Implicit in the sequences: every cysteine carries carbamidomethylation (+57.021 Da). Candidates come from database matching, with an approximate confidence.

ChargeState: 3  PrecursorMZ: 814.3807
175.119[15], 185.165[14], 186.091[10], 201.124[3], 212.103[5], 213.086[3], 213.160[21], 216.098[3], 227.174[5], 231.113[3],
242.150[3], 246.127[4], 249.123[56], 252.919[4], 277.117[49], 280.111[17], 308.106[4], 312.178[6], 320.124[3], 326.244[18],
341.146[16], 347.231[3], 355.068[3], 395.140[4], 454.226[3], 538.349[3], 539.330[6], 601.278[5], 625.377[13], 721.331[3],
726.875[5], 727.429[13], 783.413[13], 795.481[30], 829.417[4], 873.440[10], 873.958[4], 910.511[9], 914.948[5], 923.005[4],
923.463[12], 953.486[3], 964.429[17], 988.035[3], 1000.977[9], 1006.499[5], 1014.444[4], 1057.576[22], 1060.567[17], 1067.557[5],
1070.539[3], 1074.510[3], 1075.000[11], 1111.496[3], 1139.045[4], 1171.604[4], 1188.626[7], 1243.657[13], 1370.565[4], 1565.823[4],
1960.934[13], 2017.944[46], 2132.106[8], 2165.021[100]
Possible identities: {"FEFGDTSYNHWFDGLSLLHR": "99%"}
Chemical formula: C114H153N29O32; Calculated monoisotopic mass: 2440.1236 Da; Error: -1.4 ppm; From protein: Uncharacterized protein (NEMVEDRAFT_v1g222532, A7T5C2); Residues: 44-63; Stretches of unproven order: F1-E2, T6-S7, Y8-H10, G14-L15
What each peak is: 175.119 y1 | 201.124 int. LS | 227.174 int. LL | 249.123 a2 | 277.117 b2 | 312.178 y2 | 320.124 int. FGD | 538.349 y4 | 625.377 y5 | 795.481 y7 | 829.417 y13++ | 910.511 y8 | 914.948 y15-NH3++ | 923.463 y15++ | 1000.977 y17-NH3++ | 1057.576 y9 | 1074.510 y18-NH3++ | 1243.657 y10 | 1960.934 y16 | 2017.944 y17 | 2165.021 y18

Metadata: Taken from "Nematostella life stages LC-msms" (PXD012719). In terms of species, the sample is from Nematostella vectensis. Proteins were digested with trypsin. Instrument used: Q Exactive. Fragments with a clear isotope pattern were recalculated as singly charged ions.